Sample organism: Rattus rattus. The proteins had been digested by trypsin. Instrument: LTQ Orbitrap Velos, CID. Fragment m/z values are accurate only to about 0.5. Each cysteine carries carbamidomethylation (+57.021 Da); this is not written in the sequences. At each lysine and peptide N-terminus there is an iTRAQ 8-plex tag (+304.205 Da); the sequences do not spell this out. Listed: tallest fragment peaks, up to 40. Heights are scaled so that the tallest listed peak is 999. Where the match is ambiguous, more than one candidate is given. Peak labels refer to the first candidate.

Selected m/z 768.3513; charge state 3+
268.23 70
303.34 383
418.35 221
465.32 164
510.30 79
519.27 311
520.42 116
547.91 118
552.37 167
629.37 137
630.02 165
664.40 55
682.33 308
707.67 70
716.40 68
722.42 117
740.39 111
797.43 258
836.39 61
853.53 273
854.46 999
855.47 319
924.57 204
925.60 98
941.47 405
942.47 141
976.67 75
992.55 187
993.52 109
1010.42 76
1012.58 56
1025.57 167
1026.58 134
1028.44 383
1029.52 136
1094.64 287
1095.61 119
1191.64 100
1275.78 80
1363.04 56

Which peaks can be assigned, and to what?
303.34 = y2 | 418.35 = y3 | 465.32 = b1 | 519.27 = y4 | 520.42 = y4 M+1 | 552.37 = b2 | 629.37 = b9-H2O^2 | 664.40 = y5-H2O | 682.33 = y5 | 716.40 = b11-H2O^2 | 722.42 = b4-H2O | 740.39 = b4 | 797.43 = y6 | 836.39 = y7-H2O | 853.53 = b5 | 854.46 = y7 | 855.47 = y7 M+1 | 924.57 = b6 | 925.60 = b6 M+1 | 941.47 = y8 | 942.47 = y8 M+1 | 1010.42 = y9-H2O | 1025.57 = b7 | 1026.58 = b7 M+1 | 1028.44 = y9 | 1029.52 = y9 M+1 | 1094.64 = b8-H2O | 1095.61 = b8-H2O M+1 | 1191.64 = y10 | 1275.78 = b9

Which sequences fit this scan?
CSSTLATSYSSGDYTDQR - 99%

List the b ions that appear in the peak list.
b1, b2, b4, b5, b6, b7 and b9.

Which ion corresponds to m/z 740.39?
m/z 740.39 corresponds to b4, i.e. the first 4 residues (CSST), charge 1+.

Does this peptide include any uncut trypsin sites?
The peptide contains none.